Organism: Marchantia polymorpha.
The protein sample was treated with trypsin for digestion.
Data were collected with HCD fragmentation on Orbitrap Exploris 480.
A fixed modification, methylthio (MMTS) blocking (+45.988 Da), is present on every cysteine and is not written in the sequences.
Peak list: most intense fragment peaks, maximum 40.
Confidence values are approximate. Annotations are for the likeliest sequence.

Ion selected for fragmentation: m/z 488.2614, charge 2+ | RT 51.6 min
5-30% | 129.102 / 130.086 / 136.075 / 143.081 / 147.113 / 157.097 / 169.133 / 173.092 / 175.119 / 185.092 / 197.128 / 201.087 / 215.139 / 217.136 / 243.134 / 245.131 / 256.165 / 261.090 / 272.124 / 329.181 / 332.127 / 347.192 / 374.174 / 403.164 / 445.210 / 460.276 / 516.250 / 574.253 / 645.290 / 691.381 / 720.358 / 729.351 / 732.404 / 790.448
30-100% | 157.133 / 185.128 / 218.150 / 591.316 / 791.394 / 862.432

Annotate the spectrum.
m/z 129.102: y1-H2O
m/z 130.086: y1-NH3
m/z 143.081: int AA
m/z 147.113: y1
m/z 157.133: a2
m/z 173.092: int AE-CO
m/z 185.128: b2
m/z 201.087: int AE
m/z 215.139: int IE-CO
m/z 217.136: int MI-CO
m/z 218.150: y2
m/z 243.134: int IE
m/z 245.131: int MI
m/z 256.165: b3
m/z 261.090: int EM
m/z 272.124: int AAE
m/z 329.181: y3-H2O
m/z 332.127: int AEM
m/z 347.192: y3
m/z 374.174: int EMI
m/z 403.164: int AAEM
m/z 445.210: int AEMI
m/z 460.276: y4
m/z 516.250: b5
m/z 591.316: y5
m/z 720.358: y6
m/z 791.394: y7
m/z 862.432: y8

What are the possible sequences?
LAAEMIEAK (0.99)

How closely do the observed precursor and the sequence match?
Error in ppm: -2.5 (calculated m/z 488.2626).

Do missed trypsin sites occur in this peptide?
None present.